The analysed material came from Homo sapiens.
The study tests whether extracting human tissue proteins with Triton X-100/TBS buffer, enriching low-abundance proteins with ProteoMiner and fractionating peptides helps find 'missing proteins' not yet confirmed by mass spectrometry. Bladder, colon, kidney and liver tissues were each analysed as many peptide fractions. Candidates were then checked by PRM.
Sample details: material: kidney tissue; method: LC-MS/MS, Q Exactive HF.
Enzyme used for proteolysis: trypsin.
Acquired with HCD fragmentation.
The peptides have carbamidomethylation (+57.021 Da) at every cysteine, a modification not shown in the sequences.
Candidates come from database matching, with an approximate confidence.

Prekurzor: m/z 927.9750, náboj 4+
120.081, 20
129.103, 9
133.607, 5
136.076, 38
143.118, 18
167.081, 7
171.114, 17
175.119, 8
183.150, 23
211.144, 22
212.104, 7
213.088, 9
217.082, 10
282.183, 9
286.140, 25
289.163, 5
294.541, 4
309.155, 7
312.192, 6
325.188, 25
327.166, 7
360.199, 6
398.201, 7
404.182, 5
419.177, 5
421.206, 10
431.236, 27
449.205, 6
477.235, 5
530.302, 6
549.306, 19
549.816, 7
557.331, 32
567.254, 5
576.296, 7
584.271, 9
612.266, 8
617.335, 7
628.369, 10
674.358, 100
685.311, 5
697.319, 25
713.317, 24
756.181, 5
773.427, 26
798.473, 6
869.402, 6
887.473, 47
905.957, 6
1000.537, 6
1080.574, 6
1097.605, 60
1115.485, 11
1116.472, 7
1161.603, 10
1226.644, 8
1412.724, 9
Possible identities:
#1 GLDYYTGVIYEAVLLQTPTQAGEEPLNVGSVAAGGR	0.99
Formula: C165H258N42O55 | Monoisotopic mass: 3707.8683 Da | Error: +0.7 ppm | Explained intensity: 71% | Cleavages seen: 18 of 35 | Protein: Histidine--tRNA ligase, mitochondrial (HARS2, P49590) | Protein's organism: Homo sapiens | Neutral mass: 3707.871 Da | Residues whose order the peaks leave open: G1-L2, G7-V8, I9-A21, G22-E23, P25-L26
Explained peaks: 136.076 immonium Y, 143.118 a2, 171.114 b2, 175.119 y1, 183.150 internal PL-CO, 211.144 internal PL, 286.140 b3, 289.163 y3, 309.155 internal QTP-H2O, 325.188 internal PLN, 327.166 internal QTP, 360.199 y4, 398.201 internal PTQA, 421.206 a4, 431.236 y5, 449.205 b4, 477.235 internal IYEA, 530.302 y6, 549.306 y12(2+), 584.271 a5, 612.266 b5, 617.335 y7, 674.358 y8, 713.317 b6, 773.427 y9, 869.402 b8, 887.473 y10, 1080.574 y12-NH3, 1097.605 y12, 1226.644 y13, 1412.724 y15